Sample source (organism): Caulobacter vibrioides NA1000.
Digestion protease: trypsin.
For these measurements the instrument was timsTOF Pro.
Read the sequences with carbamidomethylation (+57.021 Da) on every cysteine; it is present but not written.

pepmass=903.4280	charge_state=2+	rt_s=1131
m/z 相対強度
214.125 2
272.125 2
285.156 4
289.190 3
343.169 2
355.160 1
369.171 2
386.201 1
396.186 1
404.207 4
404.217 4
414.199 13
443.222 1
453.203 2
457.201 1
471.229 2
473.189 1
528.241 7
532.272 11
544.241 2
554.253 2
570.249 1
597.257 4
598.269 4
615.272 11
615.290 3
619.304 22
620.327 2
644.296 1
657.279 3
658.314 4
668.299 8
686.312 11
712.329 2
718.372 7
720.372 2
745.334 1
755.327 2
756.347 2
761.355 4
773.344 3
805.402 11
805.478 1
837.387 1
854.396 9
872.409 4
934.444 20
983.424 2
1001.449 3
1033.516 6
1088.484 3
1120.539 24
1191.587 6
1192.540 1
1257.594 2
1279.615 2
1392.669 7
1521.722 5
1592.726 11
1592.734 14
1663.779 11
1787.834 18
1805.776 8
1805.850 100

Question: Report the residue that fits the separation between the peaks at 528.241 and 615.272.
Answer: A residue mass of 87.032, that of serine (S), matches the observed gap of 87.031.

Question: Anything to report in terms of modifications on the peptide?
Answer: No, nothing to report.

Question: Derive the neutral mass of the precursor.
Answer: M = (m/z − 1.00728) × 2 = 1804.841 Da.

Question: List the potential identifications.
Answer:
1) AAAAEGGSASVESVSGADAAK, almost certain, 99%

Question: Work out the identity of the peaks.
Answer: y3 289.190, y4 404.217, y6 532.272, y7 619.304, y8 718.372, y9 805.402, y10 934.444, y11 1033.516, y12 1120.539, y13 1191.587, y16 1392.669, y17 1521.722, y17(2+) 761.355, y18 1592.734, y19 1663.779, b4 285.156, b5 414.199, b7 528.241, b8 615.272, b9 686.312, b10 773.344, b11 872.409, b12 1001.449, b13 1088.484, y4-H2O 386.201, b5-H2O 396.186, b6-H2O 453.203, b8-H2O 597.257, b9-H2O 668.299, b10-H2O 755.327, b11-H2O 854.396, a9 658.314, p 1805.850, int(AAE) 272.125